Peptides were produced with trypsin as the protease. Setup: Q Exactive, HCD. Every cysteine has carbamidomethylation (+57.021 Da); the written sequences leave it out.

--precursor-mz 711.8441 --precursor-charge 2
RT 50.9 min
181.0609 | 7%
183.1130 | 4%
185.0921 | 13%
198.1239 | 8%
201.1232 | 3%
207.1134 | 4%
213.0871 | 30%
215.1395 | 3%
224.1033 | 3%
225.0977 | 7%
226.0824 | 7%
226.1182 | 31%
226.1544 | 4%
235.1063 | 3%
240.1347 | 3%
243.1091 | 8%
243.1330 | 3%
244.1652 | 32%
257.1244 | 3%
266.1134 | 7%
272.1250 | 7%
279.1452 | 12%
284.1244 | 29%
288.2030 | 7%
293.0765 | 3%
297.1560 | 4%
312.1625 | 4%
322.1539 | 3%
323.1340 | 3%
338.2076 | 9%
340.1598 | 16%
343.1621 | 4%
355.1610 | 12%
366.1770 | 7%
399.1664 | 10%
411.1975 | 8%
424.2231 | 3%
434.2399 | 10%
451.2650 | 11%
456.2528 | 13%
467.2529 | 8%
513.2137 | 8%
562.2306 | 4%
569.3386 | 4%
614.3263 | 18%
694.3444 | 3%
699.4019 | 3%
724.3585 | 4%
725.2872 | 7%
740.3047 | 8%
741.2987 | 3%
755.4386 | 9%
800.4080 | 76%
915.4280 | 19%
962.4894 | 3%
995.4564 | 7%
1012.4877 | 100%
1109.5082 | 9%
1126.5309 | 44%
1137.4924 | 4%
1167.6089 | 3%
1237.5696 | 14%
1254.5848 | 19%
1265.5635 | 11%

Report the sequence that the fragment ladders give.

The precursor ion (m/z 711.8441, charge 2+) has a neutral mass of 1421.674 Da.

Series: y; read from: C-terminus; start: water plus a proton (19.018):
y2 288.2030: +269.1852 = a gap that could be L/I + R
y3 451.2650: +163.0620 = Y
y4 614.3263: +163.0613 = Y
y5 800.4080: +186.0817 = W
y6 915.4280: +115.0200 = D
y7 1012.4877: +97.0597 = P
y8 1126.5309: +114.0432 = N
y9 1254.5848: +128.0539 = Q
The last y ion falls 168.10 short of MH+, which corresponds to a gap that could be A + P

b series read N-terminus first; origin at a proton (1.007):
b 297.1560: +296.1487 = an unassigned stretch
b 411.1975: +114.0415 = N

Result: {168.10}QNPDWYY{269.1852}, incomplete where a mass is shown.

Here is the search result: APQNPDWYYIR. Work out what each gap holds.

Gap 168.10 -> AP (168.090)
Gap 269.1852 -> IR (269.185)
Its calculated mass is 1421.673 Da, and the precursor gives 1421.674.

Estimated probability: 99%
Peak annotations: [(1012.4877, "y7+"), (800.4080, "y5+"), (1126.5309, "y8+"), (226.1182, "internal-PQ"), (213.0871, "internal-PD"), (1254.5848, "y9+"), (915.4280, "y6+"), (614.3263, "y4+"), (340.1598, "internal-PQN"), (1237.5696, "y9-NH3+"), (185.0921, "internal-PD-CO"), (279.1452, "b3-H2O+"), (451.2650, "y3+"), (434.2399, "y3-NH3+"), (399.1664, "internal-PDW"), (1109.5082, "y8-NH3+"), (198.1239, "internal-PQ-CO"), (411.1975, "b4+"), (243.1091, "internal-QN"), (513.2137, "internal-WYY"), (995.4564, "y7-NH3+"), (288.2030, "y2+"), (725.2872, "internal-PDWYY"), (562.2306, "internal-PDWY"), (297.1560, "b3+")]